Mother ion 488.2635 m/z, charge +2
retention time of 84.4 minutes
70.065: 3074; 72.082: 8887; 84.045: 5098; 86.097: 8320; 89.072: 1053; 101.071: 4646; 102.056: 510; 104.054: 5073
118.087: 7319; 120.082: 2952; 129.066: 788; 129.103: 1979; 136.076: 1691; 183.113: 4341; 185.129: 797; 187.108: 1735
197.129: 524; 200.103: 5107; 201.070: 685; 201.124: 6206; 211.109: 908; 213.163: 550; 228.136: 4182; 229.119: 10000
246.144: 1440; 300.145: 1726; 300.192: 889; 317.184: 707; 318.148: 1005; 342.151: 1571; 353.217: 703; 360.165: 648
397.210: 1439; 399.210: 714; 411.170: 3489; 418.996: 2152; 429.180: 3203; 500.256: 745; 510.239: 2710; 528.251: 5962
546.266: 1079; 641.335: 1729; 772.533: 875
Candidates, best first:
1) EVMSVIAQV, probability 0.99
Mods: none | Molecular formula: C42H74N10O14S | Error: +1.8 ppm | Matched intensity: 73% | Cleavages seen: 6 of 8 | From protein: Alpha-protein kinase 1 (ALPK1, Q96QP1) | Protein's organism: Homo sapiens | Precursor neutral mass: 974.512 Da | Residues whose order the peaks leave open: E1-V2, S4-V5
Ions assigned:
229.119	b2
72.082	immonium V
86.097	immonium L/I
118.087	y1
201.124	a2
528.251	b5-H2O
200.103	internal AQ
84.045	immonium E-H2O
104.054	immonium M
101.071	immonium Q
228.136	y2-H2O
429.180	b4-H2O
187.108	internal SV
641.335	b6-H2O
342.151	b3-H2O
246.144	y2
546.266	b5
318.148	internal VMS
211.109	b2-H2O
300.192	internal SVI
185.129	internal IA
317.184	y3
360.165	b3
213.163	internal VI
102.056	a1

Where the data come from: Sample: Homo sapiens. Conditions of this sample: extract: MHC class I immunoprecipitated peptides. The peptides went into the measurement without being digested by a protease. Run on orbitrap.